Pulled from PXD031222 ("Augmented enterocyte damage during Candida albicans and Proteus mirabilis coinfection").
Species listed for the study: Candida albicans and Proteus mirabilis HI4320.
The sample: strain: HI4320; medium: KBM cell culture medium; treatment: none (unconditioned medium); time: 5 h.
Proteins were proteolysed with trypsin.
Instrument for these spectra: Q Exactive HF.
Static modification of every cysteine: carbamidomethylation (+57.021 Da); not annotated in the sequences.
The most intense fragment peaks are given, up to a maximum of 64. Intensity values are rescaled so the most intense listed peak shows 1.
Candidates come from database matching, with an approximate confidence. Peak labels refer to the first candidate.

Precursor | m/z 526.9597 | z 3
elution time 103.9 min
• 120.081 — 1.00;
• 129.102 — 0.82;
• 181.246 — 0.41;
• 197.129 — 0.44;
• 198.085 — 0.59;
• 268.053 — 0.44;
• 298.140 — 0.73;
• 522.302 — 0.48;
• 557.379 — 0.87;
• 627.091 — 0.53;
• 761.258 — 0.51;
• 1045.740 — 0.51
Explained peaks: 522.302 -> y(4); 120.081 -> immonium F
Likeliest peptide: KGIGYLPQEASIFR (possible)